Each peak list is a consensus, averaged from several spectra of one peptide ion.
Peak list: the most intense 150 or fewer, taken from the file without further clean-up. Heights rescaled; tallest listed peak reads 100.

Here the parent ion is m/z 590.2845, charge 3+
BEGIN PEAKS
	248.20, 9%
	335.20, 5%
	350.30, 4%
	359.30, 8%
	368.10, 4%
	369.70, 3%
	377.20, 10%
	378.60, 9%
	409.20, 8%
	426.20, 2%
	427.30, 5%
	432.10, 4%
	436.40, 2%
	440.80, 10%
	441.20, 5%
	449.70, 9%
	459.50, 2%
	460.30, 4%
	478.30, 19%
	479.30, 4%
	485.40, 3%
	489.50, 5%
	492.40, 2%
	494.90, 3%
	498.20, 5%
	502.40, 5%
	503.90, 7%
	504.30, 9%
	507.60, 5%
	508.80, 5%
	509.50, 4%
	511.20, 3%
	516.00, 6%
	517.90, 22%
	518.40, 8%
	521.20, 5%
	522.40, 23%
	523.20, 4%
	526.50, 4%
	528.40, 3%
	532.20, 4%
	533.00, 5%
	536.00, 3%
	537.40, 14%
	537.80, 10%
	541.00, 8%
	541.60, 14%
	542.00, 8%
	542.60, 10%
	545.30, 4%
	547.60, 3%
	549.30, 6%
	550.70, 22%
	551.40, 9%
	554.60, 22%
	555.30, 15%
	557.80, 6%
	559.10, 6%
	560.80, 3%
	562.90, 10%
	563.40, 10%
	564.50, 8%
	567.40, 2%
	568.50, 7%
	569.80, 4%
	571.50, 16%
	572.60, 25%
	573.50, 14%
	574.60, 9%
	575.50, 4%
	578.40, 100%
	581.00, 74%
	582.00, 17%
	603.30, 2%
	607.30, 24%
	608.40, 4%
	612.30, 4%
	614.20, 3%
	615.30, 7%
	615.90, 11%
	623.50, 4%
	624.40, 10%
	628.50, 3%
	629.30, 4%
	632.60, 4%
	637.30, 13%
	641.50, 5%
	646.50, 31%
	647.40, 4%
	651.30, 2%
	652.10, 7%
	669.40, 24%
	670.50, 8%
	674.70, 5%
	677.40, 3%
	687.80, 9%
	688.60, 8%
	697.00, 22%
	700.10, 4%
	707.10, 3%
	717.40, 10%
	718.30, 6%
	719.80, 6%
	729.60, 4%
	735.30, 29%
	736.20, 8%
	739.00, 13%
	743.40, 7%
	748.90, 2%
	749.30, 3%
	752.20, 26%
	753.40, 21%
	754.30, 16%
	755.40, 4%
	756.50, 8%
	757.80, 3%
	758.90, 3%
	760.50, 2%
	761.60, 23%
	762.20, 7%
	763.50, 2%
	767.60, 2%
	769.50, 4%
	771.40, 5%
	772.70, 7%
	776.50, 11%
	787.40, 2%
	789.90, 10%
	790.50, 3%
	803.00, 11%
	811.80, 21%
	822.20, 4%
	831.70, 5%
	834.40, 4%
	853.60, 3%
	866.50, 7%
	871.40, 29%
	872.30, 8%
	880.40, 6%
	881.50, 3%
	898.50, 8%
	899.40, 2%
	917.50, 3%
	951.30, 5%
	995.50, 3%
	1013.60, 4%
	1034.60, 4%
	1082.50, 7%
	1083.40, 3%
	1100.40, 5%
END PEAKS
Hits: {"HVATLFSDYQETETK": "very high, 99%"}
Formula: C78H117N19O28
Calculated monoisotopic mass: 1767.8315 Da
Matched intensity: 33%
Cleavages seen: 11 of 14
Protein: Myosin type-2 heavy chain 1 (myo2, Q9USI6)
Order taken from the database: H1-T4
Matched peaks: 248.20 y2, 377.20 y3, 409.20 b4, 449.70 y7²⁺, 478.30 y4, 479.30 y4 M+1, 504.30 b5-H2O, 517.90 b9²⁺, 522.40 b5, 550.70 y9²⁺, 607.30 y5, 608.40 y5 M+1, 624.40 y10²⁺, 637.30 b11-H2O²⁺, 646.50 b11²⁺, 669.40 b6, 670.50 b6 M+1, 687.80 b12-H2O²⁺, 697.00 b12²⁺, 717.40 y6-H2O, 735.30 y6, 736.20 y6 M+1, 756.50 b7, 761.60 b13²⁺, 803.00 b14-H2O²⁺, 811.80 b14²⁺, 871.40 b8, 872.30 b8 M+1, 898.50 y7, 899.40 y7 M+1, 1034.60 b9, 1100.40 y9

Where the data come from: Organism: Schizosaccharomyces pombe. Precursor fragmentation: CID. Low-resolution MS/MS; allow 0.5 m/z on fragment masses.